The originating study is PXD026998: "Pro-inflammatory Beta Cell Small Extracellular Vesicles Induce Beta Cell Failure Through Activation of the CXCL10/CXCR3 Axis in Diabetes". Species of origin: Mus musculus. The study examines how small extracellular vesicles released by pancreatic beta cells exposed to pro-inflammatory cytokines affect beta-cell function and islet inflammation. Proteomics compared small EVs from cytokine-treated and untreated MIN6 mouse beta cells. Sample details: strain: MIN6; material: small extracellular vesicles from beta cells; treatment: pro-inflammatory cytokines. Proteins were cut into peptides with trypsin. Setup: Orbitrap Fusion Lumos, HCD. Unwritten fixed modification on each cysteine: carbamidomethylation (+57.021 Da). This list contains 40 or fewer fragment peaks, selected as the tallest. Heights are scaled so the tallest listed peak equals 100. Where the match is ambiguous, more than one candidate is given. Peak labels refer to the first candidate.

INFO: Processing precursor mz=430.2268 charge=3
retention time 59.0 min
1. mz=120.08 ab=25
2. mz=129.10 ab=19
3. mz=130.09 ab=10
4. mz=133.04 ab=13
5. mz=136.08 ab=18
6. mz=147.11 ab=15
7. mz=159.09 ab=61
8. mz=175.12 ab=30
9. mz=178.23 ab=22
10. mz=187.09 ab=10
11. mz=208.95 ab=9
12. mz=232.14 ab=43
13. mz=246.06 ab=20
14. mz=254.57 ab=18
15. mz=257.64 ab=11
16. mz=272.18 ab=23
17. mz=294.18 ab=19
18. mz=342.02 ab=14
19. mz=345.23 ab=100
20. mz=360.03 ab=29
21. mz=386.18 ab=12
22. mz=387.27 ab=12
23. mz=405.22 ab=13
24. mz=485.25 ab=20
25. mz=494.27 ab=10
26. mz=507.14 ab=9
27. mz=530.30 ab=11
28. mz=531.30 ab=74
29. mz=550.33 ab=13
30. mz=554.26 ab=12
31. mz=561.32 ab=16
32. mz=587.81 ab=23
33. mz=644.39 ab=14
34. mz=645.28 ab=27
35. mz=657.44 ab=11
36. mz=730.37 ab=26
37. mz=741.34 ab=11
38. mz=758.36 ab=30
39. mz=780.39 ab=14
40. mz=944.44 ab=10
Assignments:
imm(C(cam)): 133.04
imm(W): 159.09
y1: 175.12
y2: 232.14
y4-NH3++: 257.64
y3: 345.23
b3: 386.18
b4: 485.25
y8++: 530.30
y4: 531.30
y9++: 587.81
y5: 644.39
b5: 645.28
a6: 730.37
b6-NH3: 741.34
b6: 758.36
b7: 944.44
Likeliest peptide: NDRVCLWIGR (0.99)
Modifications: only the fixed ones
Calculated mass: 1287.6506 Da
Mass error: +6.2 ppm
Bond coverage: 9 of 9
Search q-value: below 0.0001
From protein: Prolow-density lipoprotein receptor-related protein 1 (Lrp1, Q91ZX7)
Location: 3706-3715
Observed mass: 1287.659 Da
Order not shown by the fragments: none